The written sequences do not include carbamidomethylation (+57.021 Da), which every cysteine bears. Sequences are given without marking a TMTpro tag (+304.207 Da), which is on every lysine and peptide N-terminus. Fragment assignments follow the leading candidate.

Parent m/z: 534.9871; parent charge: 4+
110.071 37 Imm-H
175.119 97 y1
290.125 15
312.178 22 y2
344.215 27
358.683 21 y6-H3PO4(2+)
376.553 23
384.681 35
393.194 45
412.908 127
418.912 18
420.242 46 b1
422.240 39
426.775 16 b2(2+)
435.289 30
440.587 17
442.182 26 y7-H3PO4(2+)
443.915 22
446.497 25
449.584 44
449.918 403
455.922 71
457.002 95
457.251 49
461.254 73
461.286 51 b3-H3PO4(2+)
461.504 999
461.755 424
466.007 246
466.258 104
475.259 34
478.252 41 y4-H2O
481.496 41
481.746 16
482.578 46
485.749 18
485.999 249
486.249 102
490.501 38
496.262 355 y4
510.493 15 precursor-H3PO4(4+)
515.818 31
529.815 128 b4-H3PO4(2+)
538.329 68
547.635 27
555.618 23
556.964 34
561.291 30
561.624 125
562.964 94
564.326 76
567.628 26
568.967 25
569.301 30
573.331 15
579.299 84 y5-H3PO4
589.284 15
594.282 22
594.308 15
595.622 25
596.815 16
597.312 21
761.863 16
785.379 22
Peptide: DKS[+79.9663]HS[+79.9663]HT[+79.9663]PSHR
Conf.: secure, 98%
PTMs: phosphorylation on S3, phosphorylation on S5 and phosphorylation on T7 | Elemental formula: C68[13C]14H134N23[15N]4O33P3 | Monoisotopic mass: 2135.9201 Da | Mass error: -0.4 ppm | Matched intensity: 18% | Cleavages seen: 5 of 10 | Taxon: Mus musculus | Order taken from the database: S3-T7, P8-S9

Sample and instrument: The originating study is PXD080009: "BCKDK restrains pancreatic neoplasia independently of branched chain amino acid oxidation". The specimen is from Mus musculus. Mouse pancreas tissue from a KRAS G12D PanIN model was analysed to study the role of BCKDK and BCKDH complex loss in pancreatic neoplasia. Phosphopeptides were enriched and quantified with TMT 16-plex labelling. Conditions of this sample: material: pancreas tissue; extract: phosphopeptide enrichment (Fe-NTA). The sample was digested using trypsin. Fragmentation was carried out by HCD, with Orbitrap Fusion Lumos as the instrument.